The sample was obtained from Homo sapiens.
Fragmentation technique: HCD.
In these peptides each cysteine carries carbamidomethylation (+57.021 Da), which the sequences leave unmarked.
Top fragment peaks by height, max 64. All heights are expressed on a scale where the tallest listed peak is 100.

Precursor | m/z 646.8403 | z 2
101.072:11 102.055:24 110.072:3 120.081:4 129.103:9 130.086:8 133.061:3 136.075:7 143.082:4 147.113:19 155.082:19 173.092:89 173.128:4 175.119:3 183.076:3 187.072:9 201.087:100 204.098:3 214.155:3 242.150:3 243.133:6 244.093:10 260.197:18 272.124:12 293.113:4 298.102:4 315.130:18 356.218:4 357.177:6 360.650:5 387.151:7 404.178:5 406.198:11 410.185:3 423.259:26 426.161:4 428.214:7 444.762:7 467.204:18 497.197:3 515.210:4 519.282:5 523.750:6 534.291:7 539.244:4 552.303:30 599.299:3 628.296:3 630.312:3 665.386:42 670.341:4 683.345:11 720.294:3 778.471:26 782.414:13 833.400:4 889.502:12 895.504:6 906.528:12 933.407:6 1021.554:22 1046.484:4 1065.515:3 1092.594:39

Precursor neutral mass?
(m/z − 1.00728) × 2 = 1291.666 Da.

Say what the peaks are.
147.113 (y1 +K); 260.197 (y2 +L); 423.259 (y3 +Y); 552.303 (y4 +E); 665.386 (y5 +I); 778.471 (y6 +I); 906.528 (y7 +Q); 1021.554 (y8 +D); 1092.594 (y9 +A); 201.087 (b2 +AE); 272.124 (b3 +A); 387.151 (b4 +D); 515.210 (b5 +Q); 628.296 (b6 +I); 129.103 (y1-H2O); 130.086 (y1-NH3); 534.291 (y4-H2O); 889.502 (y7-NH3); 444.762 (y7-H2O++); 183.076 (b2-H2O); 497.197 (b5-H2O); 173.092 (a2); 187.072 (internal AD); 214.155 (internal QI-CO); 242.150 (internal QI); 243.133 (internal IE); 244.093 (internal DQ); 293.113 (internal EY); 315.130 (internal ADQ); 356.218 (internal IIE); 357.177 (internal DQI); 406.198 (internal IEY); 428.214 (internal ADQI); 519.282 (internal IIEY); 101.072 (imm. Q); 102.055 (imm. E); 136.075 (imm. Y)

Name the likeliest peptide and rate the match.
AEADQIIEYLK 99%

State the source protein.
Aminoacyl tRNA synthase complex-interacting multifunctional protein 1 (AIMP1, Q12904), residues 16 to 26.

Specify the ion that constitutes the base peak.
For m/z 201.087, the assignment is b2: the first 2 residues (AE), charge 1+.

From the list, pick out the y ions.
y1, y2, y3, y4, y5, y6, y7, y8 and y9.

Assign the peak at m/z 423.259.
What appears at m/z 423.259 is y3, namely the last 3 residues (YLK), charge 1+.